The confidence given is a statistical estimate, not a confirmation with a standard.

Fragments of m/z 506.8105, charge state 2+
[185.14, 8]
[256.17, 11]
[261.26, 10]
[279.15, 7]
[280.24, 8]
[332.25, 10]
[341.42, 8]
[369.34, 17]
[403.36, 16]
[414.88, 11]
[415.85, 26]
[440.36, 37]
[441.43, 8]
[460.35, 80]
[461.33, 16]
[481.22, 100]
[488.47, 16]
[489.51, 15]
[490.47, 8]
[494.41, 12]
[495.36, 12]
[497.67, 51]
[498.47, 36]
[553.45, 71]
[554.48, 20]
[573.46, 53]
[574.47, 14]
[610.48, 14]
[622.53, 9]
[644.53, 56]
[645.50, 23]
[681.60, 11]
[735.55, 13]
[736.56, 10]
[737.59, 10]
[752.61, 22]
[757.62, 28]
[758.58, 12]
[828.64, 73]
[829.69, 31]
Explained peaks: {"b2": 185.14, "b3": 256.17, "y3": 261.26, "y4": 332.25, "a4": 341.42, "b4": 369.34, "y5": 403.36, "y10++": 414.88, "b5": 440.36, "b5 M+1": 441.43, "y6": 460.35, "y6 M+1": 461.33, "precursor-H2O++": 497.67, "b6": 553.45, "b6 M+1": 554.48, "y7": 573.46, "y7 M+1": 574.47, "b7": 610.48, "y8": 644.53, "y8 M+1": 645.50, "b8": 681.60, "b9": 752.61, "y9": 757.62, "y9 M+1": 758.58, "y10": 828.64, "y10 M+1": 829.69}
Match: AIALALGAAGGK [0.99]
Error: -1.2 ppm
Share of listed intensity explained: 72%
Bonds covered: 8 of 11
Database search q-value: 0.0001

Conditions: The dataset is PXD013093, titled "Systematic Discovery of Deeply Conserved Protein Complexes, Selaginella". The sample analysed here came from Selaginella moellendorffii. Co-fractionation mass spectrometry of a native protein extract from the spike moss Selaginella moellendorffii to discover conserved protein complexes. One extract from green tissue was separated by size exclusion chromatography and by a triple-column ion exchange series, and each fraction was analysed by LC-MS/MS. Conditions of this sample: run type: fraction series; material: green tissue; extract: native protein extract, size exclusion chromatography; fraction: SEC fraction 26. Protein digestion was performed with trypsin. Acquisition instrument: Orbitrap Fusion Lumos. Expect fragment mass errors of up to 0.5 m/z.